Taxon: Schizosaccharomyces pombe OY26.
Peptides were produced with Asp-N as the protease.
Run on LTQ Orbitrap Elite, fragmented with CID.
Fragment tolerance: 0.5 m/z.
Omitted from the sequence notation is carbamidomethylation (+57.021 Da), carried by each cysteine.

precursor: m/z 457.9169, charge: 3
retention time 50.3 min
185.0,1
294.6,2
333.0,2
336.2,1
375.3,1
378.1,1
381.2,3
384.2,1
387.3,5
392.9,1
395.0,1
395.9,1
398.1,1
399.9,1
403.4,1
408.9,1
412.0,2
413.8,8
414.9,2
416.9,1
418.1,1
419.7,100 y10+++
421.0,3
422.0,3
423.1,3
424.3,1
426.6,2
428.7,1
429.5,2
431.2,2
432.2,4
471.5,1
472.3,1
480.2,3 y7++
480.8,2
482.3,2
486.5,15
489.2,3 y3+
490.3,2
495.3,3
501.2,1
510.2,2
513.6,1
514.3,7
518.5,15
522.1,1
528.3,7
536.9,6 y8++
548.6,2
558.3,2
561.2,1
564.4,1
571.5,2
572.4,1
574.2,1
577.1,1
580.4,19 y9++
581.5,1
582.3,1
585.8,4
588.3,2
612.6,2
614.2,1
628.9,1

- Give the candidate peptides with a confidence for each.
  #1 DPSLNKEVWKR | 0.99

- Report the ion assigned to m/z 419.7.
  The peak at m/z 419.7 is y10+++: the last 10 residues (PSLNKEVWKR), charge 3+.

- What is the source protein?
  Large ribosomal subunit protein eL31 (rpl31, Q9URX6), residues 57 to 67.

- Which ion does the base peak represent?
  mz=419.7; ion=y10+++; description=the last 10 residues (PSLNKEVWKR), charge 3+